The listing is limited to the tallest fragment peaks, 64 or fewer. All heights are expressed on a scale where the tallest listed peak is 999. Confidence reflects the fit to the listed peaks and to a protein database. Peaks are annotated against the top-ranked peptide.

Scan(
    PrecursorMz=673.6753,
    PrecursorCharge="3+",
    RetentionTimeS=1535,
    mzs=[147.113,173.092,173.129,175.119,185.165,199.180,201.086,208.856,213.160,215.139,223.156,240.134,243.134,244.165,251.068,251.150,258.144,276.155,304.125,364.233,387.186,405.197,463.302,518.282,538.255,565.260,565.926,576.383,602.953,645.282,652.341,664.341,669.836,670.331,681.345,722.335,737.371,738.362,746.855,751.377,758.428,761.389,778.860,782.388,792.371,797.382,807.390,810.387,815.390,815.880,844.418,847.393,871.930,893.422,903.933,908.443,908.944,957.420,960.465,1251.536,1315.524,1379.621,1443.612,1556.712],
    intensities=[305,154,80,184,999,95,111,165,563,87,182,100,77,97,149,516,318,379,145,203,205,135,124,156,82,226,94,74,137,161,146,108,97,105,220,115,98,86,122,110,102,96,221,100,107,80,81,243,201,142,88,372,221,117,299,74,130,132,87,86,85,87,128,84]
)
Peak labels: 185.17 a2 | 213.16 b2 | 251.15 internal LH | 276.16 y2 | 847.39 y13^2 | 258.14 y2-H2O | 147.11 y1 | 903.93 y14^2 | 810.39 y6 | 565.26 y13^3 | 778.86 y12^2 | 871.93 y14-CH4SO^2 | 681.35 y5 | 387.19 y3-H2O | 364.23 internal ILH | 815.39 y13-CH4SO^2 | 223.16 internal LH-CO | 518.28 y4 | 652.34 precursor-CH4SO^3 | 602.95 y14^3 | 405.20 y3 | 957.42 y7 | 463.30 b4 | 893.42 y7-CH4SO | 751.38 b12^2 | 792.37 y6-H2O | 669.84 b11^2 | 960.47 y15^2 | 215.14 internal LE-CO | 1379.62 y11-CH4SO | 1251.54 y10-CH4SO | 1315.52 y10 | 1556.71 y12 | 243.13 internal LE | 576.38 b5
Possible sequences:
1) VILHLKDDQM[+15.9949]EYLEEK | 0.99
Measured neutral mass: 2018.004 Da
Residues the ladder does not order: D7-Q9

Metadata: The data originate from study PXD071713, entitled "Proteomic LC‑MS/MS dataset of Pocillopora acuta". The sample is from Pocillopora acuta. Recorded for this sample: material: whole larvae (pool of 10); time: stage 4 settler. Proteins were subjected to digestion with trypsin. The measurements used Q Exactive HF as the mass spectrometer and HCD for fragmentation.